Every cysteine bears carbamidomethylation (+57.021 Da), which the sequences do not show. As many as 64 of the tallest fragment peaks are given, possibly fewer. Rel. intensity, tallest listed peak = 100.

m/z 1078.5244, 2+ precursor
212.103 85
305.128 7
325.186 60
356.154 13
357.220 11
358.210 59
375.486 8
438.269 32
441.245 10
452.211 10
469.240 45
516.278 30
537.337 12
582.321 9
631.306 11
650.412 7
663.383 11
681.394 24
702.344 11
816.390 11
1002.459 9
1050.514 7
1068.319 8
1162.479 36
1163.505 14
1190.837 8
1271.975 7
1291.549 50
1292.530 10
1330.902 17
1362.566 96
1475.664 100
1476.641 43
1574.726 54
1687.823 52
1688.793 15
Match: GSPNILVLAECWNADGTPNK
Estimated confidence: firm
Mods: only the fixed ones; Cleavages seen: 13 of 19; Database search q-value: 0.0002; Observed mass: 2155.034 Da
Peak annotations: 358.21 y(3), 516.28 y(5), 631.31 y(6), 702.34 y(7), 816.39 y(8), 1002.46 y(9), 1162.48 y(10), 1291.55 y(11), 1362.57 y(12), 1475.66 y(13), 1574.73 y(14), 1687.82 y(15), 356.15 b(4), 469.24 b(5), 582.32 b(6), 681.39 b(7), 441.25 y(4)-H2O, 452.21 b(5)-NH3, 663.38 b(7)-H2O, 212.10 int. PN, 325.19 int. PNI, 438.27 int. PNIL, 537.34 int. PNILV

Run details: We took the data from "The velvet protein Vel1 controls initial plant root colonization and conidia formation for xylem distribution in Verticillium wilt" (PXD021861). Sampled organism(s): Verticillium dahliae JR2. The study characterises the four velvet proteins of the plant-pathogenic fungus Verticillium dahliae (Vel1, Vel2, Vel3, Vos1) in development, secondary metabolism and tomato infection. For the proteomics part, GFP-tagged velvet proteins were affinity-purified from vegetative mycelium with GFP-Trap beads and compared with free GFP and wild-type controls to find interaction partners. Sample details: strain: JR2; material: mycelium; medium: potato dextrose medium; time: 72 h growth; extract: GFP-Trap affinity pull-down. Proteolysis was carried out with trypsin. Source instrument: Q Exactive HF. Note that fragments of known charge are reported as if singly charged.